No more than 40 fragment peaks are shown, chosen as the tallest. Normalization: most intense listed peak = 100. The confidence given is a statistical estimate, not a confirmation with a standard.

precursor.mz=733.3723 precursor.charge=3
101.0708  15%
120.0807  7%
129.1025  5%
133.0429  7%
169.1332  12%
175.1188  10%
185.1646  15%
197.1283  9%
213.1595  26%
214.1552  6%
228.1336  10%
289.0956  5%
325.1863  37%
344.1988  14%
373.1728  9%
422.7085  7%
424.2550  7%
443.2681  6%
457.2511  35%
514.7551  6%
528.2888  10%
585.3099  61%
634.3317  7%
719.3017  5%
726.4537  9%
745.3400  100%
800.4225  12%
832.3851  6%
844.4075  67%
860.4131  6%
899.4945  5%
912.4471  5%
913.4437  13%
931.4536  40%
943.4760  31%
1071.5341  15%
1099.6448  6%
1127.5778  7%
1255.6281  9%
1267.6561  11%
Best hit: VLMVDTGSGAPVQVVC[Carbamidomethyl]GAPNAR (confidence 0.99)
Elemental formula: C92H156N28O30S2
Share of listed intensity explained: 89%
Observed mass: 2197.095 Da
Annotation: 175.12 is y1, 457.25 is y4, 528.29 is y5, 585.31 is y6, 745.34 is y7, 373.17 is y7 2+, 844.41 is y8, 422.71 is y8 2+, 943.48 is y9, 1071.53 is y10, 1267.66 is y12, 634.33 is y12 2+, 213.16 is b2, 344.20 is b3, 443.27 is b4, 860.41 is b9, 931.45 is b10, 1127.58 is b12, 1255.63 is b13, 913.44 is b10-H2O, 185.16 is a2, 169.13 is int. PV-CO, 197.13 is int. PV, 228.13 is int. VQ, 289.10 is int. C[Carbamidomethyl]GA, 325.19 is int. PVQ, 424.26 is int. PVQV, 101.07 is imm(Q), 133.04 is imm(C(cam))

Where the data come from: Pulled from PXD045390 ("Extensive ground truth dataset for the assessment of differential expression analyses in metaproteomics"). The digestion used trypsin. How were the spectra acquired? On Orbitrap Exploris 480, using HCD.